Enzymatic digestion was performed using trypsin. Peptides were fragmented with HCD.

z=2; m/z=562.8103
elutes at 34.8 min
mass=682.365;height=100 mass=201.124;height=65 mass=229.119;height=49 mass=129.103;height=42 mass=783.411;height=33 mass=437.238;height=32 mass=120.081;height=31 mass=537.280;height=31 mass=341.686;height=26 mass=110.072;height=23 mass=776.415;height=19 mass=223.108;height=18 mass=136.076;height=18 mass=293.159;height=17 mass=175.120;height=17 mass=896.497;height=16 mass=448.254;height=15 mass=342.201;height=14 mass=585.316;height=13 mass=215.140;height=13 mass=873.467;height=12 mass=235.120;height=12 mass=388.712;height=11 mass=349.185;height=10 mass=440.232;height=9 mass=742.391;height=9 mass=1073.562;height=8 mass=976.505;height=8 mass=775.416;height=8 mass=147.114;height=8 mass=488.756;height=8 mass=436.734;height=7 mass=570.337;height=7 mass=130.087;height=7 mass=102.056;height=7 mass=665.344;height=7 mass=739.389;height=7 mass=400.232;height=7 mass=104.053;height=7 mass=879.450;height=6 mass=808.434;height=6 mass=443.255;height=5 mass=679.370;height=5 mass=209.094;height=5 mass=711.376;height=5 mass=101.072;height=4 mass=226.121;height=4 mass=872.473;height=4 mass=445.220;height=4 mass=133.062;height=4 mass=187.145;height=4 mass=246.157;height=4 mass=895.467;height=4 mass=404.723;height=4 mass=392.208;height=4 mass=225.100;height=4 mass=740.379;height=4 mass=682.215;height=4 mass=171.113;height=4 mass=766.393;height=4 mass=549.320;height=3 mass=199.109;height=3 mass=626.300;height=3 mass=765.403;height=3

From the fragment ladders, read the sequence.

Precursor: m/z 562.8103; charge: 2+; neutral mass: 1123.606 Da.

y ladder, read from the C-terminal end, beginning with water plus a proton (19.018):
y1 175.120: +156.102 = R
y3 349.185: +174.065 = a gap that fits A + C, or S + S (order open)
y4 448.254: +99.069 = V
y5 585.316: +137.062 = H
y6 682.365: +97.049 = P
y7 783.411: +101.046 = T
y8 896.497: +113.086 = L/I
Gap from the last y ion to MH+: 228.12 = a gap that fits D + L/I, or E + V (order open)

b series | from N-terminus | start H+ (1.007):
b2 229.119: +228.112 = a gap that fits D + L/I, or E + V, or M + P (order open)
b3 342.201: +113.082 = L/I
b4 443.255: +101.054 = T

From these steps alone: (228.112 Da)LTPHV(174.065 Da)R. Each L may be isoleucine.

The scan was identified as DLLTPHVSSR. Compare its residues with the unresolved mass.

DL accounts for the 228.112 gap (calc. 228.111).
SS accounts for the 174.065 gap (calc. 174.064).
The peptide's calculated mass is 1123.599 Da.

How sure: almost certain
Annotation:
y1	175.120
y3	349.185
y4	448.254
y5	585.316
y5²⁺	293.159
y6	682.365
y6²⁺	341.686
y7	783.411
y7²⁺	392.208
y8	896.497
b2	229.119
b3	342.201
b4	443.255
b7	776.415
b7²⁺	388.712
y6-NH3	665.344
y7-H2O	765.403
y7-NH3	766.393
y8-NH3²⁺	440.232
a2	201.124
int(TP-CO)	171.113
int(LT-CO)	187.145
int(TP)	199.109
int(LT)	215.140
int(PH)	235.120
Imm-H	110.072